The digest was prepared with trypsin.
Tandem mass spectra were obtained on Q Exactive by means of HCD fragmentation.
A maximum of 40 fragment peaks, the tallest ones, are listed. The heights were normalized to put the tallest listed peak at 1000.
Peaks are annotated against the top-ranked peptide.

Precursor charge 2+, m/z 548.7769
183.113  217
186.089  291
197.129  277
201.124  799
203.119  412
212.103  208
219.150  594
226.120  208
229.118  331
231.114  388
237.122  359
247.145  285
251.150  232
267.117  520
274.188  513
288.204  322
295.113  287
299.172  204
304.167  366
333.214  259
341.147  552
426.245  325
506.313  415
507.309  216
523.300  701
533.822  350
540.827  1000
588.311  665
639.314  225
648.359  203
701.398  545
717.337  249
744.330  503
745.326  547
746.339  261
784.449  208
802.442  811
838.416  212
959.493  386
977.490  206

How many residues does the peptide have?
It contains 9 residues.

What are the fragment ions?
231.114 b2-CH4SO
267.117 a2
274.188 y2
295.113 b2
299.172 int(INA)
588.311 y5
701.398 y6
802.442 y7

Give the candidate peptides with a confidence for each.
M(ox)FTINAEVR - very high, 99%

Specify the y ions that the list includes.
y2, y5, y6 and y7.

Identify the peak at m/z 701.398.
The ion observed at m/z 701.398 is y6. It represents the last 6 residues (INAEVR), charge 1+.

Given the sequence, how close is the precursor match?
The error is +0.9 ppm relative to the theoretical m/z of 548.7764.